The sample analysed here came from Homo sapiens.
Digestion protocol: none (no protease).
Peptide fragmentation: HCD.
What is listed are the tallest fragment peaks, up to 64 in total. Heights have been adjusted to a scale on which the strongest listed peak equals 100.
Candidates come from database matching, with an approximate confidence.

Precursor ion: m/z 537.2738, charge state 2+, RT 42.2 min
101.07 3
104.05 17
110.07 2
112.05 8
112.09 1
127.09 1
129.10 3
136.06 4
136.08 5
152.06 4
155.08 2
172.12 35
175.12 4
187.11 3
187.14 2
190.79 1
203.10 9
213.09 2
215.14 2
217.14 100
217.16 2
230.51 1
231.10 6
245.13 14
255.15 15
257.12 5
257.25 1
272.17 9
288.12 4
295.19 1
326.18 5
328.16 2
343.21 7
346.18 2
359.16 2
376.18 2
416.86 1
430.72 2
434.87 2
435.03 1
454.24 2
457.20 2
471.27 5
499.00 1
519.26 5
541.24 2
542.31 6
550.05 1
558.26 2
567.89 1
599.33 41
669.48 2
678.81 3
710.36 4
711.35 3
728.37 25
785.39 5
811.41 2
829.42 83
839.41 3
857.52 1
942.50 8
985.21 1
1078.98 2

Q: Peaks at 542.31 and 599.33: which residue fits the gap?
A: They sit 57.02 apart, and that matches glycine (G) (residue mass 57.02).

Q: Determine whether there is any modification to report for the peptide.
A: Nope.

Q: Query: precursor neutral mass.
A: From (m/z − 1.00728) × 2 we get 1072.533 Da.

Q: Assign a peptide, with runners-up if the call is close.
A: MITEGAQAPR
Estimated confidence: 99%

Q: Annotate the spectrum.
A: 175.12 y1, 272.17 y2, 343.21 y3, 471.27 y4, 542.31 y5, 599.33 y6, 728.37 y7, 829.42 y8, 942.50 y9, 245.13 b2, 346.18 b3, 255.15 y2-NH3, 326.18 y3-NH3, 454.24 y4-NH3, 710.36 y7-H2O, 711.35 y7-NH3, 811.41 y8-H2O, 328.16 b3-H2O, 217.14 a2, 187.14 internal IT-CO, 203.10 internal TE-CO, 213.09 internal TE-H2O, 215.14 internal IT, 231.10 internal TE, 257.12 internal GAQ, 288.12 internal TEG, 359.16 internal TEGA, 101.07 Imm-Q, 104.05 Imm-M, 112.09 Imm-R-NH3